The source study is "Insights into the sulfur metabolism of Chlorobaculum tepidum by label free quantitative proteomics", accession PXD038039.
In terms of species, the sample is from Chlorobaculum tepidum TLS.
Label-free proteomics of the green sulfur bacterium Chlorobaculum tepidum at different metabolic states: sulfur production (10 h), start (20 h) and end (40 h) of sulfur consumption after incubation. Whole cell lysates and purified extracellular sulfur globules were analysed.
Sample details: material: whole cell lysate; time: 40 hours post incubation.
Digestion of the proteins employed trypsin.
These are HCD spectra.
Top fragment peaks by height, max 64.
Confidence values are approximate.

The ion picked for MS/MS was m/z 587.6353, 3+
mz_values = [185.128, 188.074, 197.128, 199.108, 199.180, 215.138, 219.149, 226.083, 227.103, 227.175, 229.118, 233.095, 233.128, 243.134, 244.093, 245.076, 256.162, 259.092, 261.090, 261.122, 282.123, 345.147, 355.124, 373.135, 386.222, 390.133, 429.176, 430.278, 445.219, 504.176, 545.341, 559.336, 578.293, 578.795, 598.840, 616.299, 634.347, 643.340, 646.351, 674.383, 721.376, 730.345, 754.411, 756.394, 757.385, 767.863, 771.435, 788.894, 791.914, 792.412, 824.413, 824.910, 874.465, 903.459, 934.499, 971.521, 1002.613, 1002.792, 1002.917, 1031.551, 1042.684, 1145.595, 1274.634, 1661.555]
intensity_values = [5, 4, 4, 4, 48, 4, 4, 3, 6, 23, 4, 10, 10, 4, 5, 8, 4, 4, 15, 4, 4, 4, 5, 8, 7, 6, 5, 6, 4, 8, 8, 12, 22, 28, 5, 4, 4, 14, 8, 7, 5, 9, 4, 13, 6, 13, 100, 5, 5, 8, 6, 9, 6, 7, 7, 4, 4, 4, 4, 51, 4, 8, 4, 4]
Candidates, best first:
- ILMEENPYPELERK	0.99
Precursor mass error: +1.5 ppm | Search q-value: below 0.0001 | Source protein: Glutamate-1-semialdehyde 2,1-aminomutase (hemL, Q8KAQ7) | Position in protein: 318-331 | Species: Chlorobaculum tepidum | Order not fixed by the main ion series: M3-E4, L11-K14
What each peak is: y4 545.341; y5 674.383; y6 771.435; y6++ 386.222; y7 934.499; y8 1031.551; y9 1145.595; y10 1274.634; y12++ 767.863; y13++ 824.413; b2 227.175; b5 616.299; b6 730.345; y6-NH3 754.411; a2 199.180; int PE-CO 199.108; int EL-CO 215.138; int EN-H2O 226.083; int PE 227.103; int ME-CO 233.095; int PY-CO 233.128; int EL 243.134; int EN 244.093; int EE 259.092; int ME 261.090; int PY 261.122; int EEN-H2O 355.124; int EEN 373.135; int MEE 390.133; int MEEN 504.176; y13++ isotope 824.910